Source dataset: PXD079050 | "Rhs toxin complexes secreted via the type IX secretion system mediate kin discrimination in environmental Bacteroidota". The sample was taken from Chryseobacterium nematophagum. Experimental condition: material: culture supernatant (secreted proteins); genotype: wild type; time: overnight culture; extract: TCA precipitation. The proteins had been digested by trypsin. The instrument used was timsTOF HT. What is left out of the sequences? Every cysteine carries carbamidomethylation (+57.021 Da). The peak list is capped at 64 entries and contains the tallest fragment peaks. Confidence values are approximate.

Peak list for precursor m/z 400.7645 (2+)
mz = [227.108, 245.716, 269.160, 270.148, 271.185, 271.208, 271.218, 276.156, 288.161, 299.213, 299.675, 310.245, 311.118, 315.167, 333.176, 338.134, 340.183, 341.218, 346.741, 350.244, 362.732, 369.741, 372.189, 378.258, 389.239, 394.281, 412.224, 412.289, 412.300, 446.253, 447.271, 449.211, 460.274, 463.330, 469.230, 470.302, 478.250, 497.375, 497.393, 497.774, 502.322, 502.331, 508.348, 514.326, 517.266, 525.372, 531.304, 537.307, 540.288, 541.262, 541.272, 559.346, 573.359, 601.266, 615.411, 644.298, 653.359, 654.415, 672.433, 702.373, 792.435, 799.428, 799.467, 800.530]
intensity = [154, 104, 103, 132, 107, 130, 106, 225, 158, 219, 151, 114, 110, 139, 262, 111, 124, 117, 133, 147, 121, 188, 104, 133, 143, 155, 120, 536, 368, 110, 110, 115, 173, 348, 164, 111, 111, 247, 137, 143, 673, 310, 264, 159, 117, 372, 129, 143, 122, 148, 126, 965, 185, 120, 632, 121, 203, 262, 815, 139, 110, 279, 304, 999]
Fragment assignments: 276.156 y2, 389.239 y3, 446.253 y4, 559.346 y5, 672.433 y6, 412.289 b4, 525.372 b5, 654.415 b6, 394.281 b4-H2O, 508.348 b5-NH3
Putative peptide: KLLGLEK
Match confidence: 99%
Modified residues: none
Molecular formula: C37H69N9O10
Monoisotopic mass: 799.5167 Da
Error: -2.9 ppm
Intensity explained: 27%
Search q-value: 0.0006
Neutral mass: 799.514 Da